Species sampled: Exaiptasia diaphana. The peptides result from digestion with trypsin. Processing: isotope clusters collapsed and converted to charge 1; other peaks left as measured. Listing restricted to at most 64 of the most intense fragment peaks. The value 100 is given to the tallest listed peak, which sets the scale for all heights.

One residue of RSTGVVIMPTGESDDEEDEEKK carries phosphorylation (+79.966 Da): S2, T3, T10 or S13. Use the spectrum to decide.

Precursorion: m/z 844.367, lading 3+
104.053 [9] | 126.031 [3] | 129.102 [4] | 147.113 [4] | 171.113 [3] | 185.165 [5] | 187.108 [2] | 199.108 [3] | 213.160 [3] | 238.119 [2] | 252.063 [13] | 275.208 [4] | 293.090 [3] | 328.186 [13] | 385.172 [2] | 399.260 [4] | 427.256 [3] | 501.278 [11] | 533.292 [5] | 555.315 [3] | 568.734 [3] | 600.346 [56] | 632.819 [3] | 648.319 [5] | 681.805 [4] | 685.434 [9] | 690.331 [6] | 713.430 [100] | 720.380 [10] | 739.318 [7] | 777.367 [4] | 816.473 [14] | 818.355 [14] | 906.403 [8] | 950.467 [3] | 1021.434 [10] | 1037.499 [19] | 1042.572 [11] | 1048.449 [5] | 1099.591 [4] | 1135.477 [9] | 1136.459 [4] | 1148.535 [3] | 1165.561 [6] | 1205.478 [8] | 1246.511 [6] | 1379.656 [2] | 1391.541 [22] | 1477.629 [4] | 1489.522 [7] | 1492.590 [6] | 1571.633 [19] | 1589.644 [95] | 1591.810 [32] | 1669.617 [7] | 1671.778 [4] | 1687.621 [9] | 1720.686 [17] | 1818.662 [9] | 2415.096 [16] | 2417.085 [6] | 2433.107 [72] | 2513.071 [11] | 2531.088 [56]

When tested against b10 at 1042.572, b11 at 1099.591 and y12 at 1489.522, the placement at S13 holds and the placement at T10 does not. Putting the modification on S13 matches b6 at 600.346, b7 at 713.430 and b10 at 1042.572; putting it on T3 does not. When tested against b6 at 600.346, b7 at 713.430 and b10 at 1042.572, the placement at S13 holds and the placement at S2 does not. So it is S13: RSTGVVIMPTGES[Phospho]DDEEDEEKK.

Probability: 99%
Assigned peaks: 713.430 b7 | 1589.644 y14-H3PO4 | 2531.088 prec | 600.346 b6 | 1391.541 y12-H3PO4 | 1720.686 y15-H3PO4 | 1042.572 b10 | 501.278 b5 | 1021.434 y8 | 1135.477 y20-H2O 2+ | 1818.662 y15 | 685.434 a7 | 1687.621 y14 | 104.053 imm M | 906.403 y7 | 1205.478 y10-H3PO4 | 1489.522 y12 | 1669.617 y14-H2O | 1492.590 y13-H3PO4 | 533.292 y4 | 185.165 internal-VI-CO | 648.319 y5 | 275.208 y2 | 129.102 y1-H2O | 1136.459 y9 | 147.113 y1 | 777.367 y6 | 1099.591 b11 | 213.160 internal-VI | 568.734 y9 2+ | 199.108 internal-PT | 171.113 internal-PT-CO | 385.172 internal-PTGE